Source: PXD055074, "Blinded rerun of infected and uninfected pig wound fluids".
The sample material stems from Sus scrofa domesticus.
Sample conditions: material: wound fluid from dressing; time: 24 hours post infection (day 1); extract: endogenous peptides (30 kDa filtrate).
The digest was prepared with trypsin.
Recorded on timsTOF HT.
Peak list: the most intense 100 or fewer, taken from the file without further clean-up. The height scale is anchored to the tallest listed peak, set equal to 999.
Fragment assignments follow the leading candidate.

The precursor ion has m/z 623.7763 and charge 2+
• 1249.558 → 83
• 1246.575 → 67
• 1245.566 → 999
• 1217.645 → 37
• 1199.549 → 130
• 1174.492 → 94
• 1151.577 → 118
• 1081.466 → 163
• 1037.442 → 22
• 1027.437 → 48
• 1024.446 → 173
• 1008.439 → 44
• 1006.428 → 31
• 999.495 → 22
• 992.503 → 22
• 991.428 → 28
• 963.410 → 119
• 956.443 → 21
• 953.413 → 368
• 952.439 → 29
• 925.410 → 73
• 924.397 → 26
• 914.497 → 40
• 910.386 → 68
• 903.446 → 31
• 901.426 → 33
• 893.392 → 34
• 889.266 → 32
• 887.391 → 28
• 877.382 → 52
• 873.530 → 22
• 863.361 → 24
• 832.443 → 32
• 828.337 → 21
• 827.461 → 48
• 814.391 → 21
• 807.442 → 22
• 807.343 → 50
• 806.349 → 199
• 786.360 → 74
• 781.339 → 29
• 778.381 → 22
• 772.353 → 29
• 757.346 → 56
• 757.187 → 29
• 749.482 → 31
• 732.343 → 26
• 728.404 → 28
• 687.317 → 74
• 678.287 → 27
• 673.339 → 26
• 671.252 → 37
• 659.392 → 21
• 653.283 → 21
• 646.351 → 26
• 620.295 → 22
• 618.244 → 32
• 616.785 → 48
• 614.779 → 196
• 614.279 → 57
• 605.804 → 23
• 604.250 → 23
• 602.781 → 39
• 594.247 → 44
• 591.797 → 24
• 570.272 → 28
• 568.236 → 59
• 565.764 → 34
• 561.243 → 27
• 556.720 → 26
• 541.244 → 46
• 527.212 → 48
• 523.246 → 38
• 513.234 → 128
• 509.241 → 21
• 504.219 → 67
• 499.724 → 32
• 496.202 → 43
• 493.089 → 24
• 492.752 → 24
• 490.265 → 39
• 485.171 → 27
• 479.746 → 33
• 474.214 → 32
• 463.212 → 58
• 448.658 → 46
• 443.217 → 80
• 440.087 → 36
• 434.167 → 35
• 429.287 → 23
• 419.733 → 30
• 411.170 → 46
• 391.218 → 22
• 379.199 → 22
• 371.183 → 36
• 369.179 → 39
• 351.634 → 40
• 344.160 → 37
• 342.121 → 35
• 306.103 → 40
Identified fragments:
1008.439	y11
806.349	b9
953.413	b10
1024.446	b11
1081.466	b12
541.244	b12(2+)
893.392	y10-H2O
1006.428	b11-H2O
925.410	a10
614.779	precursor-H2O(2+)
Interpretation: THPGGPGSDFAGF
Probability: 55%
Also possible: none of these 45%
Observed mass: 1245.538 Da